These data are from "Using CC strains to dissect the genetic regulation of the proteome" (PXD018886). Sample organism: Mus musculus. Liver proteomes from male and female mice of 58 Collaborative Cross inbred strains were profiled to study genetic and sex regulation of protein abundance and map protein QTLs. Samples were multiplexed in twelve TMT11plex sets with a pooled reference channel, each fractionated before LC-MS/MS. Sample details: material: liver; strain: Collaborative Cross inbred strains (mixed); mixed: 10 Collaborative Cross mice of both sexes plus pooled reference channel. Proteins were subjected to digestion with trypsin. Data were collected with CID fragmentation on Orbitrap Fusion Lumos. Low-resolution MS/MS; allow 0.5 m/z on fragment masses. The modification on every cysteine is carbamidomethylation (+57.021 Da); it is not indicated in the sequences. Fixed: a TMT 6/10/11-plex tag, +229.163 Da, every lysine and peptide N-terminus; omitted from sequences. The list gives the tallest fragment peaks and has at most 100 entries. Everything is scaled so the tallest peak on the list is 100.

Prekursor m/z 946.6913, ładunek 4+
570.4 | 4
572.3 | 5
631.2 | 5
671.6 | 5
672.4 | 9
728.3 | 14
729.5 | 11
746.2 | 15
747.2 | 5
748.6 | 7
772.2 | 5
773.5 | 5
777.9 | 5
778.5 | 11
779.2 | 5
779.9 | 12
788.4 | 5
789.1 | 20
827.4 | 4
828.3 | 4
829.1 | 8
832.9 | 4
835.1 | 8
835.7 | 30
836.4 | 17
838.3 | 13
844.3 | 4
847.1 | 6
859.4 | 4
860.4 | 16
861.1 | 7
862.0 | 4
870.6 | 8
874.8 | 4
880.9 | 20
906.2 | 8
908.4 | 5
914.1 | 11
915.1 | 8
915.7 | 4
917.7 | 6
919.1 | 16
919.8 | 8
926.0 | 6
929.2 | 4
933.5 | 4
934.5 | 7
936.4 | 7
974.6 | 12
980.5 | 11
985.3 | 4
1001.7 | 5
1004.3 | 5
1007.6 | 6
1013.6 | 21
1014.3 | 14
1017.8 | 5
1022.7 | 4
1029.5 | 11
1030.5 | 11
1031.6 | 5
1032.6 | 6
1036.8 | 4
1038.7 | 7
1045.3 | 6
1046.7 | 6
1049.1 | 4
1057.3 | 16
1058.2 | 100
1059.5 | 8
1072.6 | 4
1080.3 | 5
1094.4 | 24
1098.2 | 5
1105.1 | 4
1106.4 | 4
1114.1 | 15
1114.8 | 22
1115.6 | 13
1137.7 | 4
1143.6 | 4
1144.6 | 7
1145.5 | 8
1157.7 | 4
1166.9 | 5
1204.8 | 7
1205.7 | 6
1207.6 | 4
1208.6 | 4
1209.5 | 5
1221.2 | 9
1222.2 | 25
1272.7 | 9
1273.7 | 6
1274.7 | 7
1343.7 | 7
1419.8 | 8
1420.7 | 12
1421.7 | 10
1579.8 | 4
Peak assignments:
  572.3 y4
  728.3 y6
  827.4 y7
  1029.5 y9
  1144.6 y10
  1272.7 y11
  1419.8 y12
  835.7 y14(2+)
  1221.2 y21(2+)
  1094.4 y28(3+)
  631.2 b3
  746.2 b4
  860.4 b5
  1045.3 b7
  1057.3 b16(2+)
  1114.1 b17(2+)
  747.2 b4 isotope
  1273.7 y11 isotope
Possible identities:
* CLQDNGQCHPDANCVDLHFQDTTVGVFHLR selected as M+1 - good
Chemical formula: C157[13C]4H245N48[15N]O51S3 | From protein: Stabilin-2 (Stab2, Q8R4U0) | Organism: Mus musculus | Order not shown by the fragments: C1-L2, G6-Q7, C8-H9, P10-D16, G25-V26, F27-R30